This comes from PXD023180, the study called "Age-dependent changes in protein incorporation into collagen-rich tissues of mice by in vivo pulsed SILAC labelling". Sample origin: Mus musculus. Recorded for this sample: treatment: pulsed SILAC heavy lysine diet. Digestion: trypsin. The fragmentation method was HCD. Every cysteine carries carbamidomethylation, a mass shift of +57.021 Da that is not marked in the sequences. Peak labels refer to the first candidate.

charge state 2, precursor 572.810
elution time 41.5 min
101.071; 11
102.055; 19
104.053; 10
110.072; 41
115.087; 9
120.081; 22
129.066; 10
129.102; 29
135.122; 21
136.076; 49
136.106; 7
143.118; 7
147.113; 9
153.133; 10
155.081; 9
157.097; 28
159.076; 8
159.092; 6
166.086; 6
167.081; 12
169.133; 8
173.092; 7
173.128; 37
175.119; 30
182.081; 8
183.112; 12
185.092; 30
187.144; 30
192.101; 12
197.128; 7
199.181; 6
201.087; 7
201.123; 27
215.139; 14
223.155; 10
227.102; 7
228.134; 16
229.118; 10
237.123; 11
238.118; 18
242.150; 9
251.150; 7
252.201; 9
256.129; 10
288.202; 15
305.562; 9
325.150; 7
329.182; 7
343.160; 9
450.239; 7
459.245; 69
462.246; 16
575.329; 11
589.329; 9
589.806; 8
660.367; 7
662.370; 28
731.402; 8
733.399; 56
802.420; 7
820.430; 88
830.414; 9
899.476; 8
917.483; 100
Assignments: 917.483 y8, 820.430 y7, 459.245 y8++, 733.399 y6, 173.128 int SI-CO, 185.092 int PS, 175.119 y1, 187.144 int IT-CO, 129.102 int GV-CO, 157.097 int GV, 201.123 int SI, 238.118 int PSA-H2O, 228.134 b3, 462.246 y3, 215.139 int IT, 183.112 int SI-H2O, 167.081 int PS-H2O, 101.071 a2, 575.329 y4, 256.129 int PSA, 129.066 b2, 343.160 int PSAS, 169.133 int VP-CO, 159.076 int SA, 899.476 y8-H2O, 802.420 y7-H2O, 197.128 int VP, 450.239 y8-H2O++, 159.092 W immonium
Best match: AGVPSASITWR, high, 99%
Modifications: none
Theoretical neutral mass: 1143.6037 Da
Matched intensity: 62%
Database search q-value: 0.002
Species: Mus musculus
Measured neutral mass: 1143.605 Da